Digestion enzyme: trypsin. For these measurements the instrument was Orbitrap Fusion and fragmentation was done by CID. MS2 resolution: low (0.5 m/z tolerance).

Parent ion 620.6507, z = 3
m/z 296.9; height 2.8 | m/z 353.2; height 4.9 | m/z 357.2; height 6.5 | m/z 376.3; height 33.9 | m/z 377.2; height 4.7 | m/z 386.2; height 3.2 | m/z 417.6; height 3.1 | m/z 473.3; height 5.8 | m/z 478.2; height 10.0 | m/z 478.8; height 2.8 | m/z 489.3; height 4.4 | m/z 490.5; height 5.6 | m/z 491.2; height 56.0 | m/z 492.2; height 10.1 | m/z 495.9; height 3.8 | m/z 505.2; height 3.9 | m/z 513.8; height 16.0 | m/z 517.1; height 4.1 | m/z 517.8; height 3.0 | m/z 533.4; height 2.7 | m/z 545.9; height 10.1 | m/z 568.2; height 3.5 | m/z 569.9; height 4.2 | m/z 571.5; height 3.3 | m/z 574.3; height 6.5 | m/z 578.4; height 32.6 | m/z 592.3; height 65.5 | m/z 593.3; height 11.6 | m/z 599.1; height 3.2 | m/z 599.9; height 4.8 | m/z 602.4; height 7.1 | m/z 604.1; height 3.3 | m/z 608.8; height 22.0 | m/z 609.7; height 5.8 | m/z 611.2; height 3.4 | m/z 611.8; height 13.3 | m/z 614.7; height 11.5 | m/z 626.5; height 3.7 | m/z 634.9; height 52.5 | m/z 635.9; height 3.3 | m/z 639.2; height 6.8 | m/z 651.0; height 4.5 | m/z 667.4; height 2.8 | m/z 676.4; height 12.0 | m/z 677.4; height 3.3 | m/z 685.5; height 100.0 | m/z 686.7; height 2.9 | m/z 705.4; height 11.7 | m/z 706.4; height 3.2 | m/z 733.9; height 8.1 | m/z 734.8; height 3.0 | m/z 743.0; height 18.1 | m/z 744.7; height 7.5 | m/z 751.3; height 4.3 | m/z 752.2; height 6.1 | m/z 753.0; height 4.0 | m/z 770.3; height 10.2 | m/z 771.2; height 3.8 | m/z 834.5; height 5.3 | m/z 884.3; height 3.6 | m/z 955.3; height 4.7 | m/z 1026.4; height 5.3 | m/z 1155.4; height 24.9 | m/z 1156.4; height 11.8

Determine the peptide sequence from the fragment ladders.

Precursor m/z = 620.6507, charge = 3+, neutral mass = 1858.930 Da.

y series, read from the C-terminus, beginning at water plus a proton (19.018):
y1 376.3: +357.3 = K(+229.16)
y2 491.2: +114.9 = D
y3 592.3: +101.1 = T
y4 705.4: +113.1 = L/I
y5 834.5: +129.1 = E
Whole peptide (MH+) minus the last y ion: 1025.4 = residues left unassigned

b fragments, read from the N-terminus, starting with one proton (1.007):
b? 357.2: +356.2 = residues left unassigned
b? 568.2: +211.0 = tentatively N + P, order unknown
b? 639.2: +71.0 = A
b? 770.3: +131.1 = M
b? 884.3: +114.0 = N
b? 955.3: +71.0 = A
b? 1026.4: +71.1 = A
b? 1155.4: +129.0 = E

So far the sequence reads <356.2><211.0>AMNAAELTDK(+229.16), with masses in place of the unread parts. Leu and Ile weigh the same, so both are written L.

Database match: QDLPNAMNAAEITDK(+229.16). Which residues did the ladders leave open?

Gap 356.2 -> QDL (356.170)
Gap 211.0 -> PN (211.096)
Its calculated mass is 1858.930 Da, and the precursor gives 1858.930.

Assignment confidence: 99%
Identified fragments: 685.5: b13++ | 592.3: y3 | 491.2: y2 | 634.9: b12++ | 376.3: y1 | 578.4: b11++ | 1155.4: b11 | 743.0: b14++ | 513.8: b10++ | 676.4: b13-H2O++ | 1156.4: b11 M+1 | 705.4: y4 | 593.3: y3 M+1 | 614.7: precursor-H2O+++ | 770.3: b7 | 492.2: y2 M+1 | 545.9: y8++ | 478.2: b9++ | 733.9: b14-H2O++ | 639.2: b6 | 357.2: b3 | 574.3: y3-H2O | 473.3: y2-H2O | 834.5: y5 | 1026.4: b10 | 353.2: y4++ | 955.3: b9 | 377.2: y1 M+1 | 771.2: b7 M+1 | 884.3: b8 | 568.2: b5 | 706.4: y4 M+1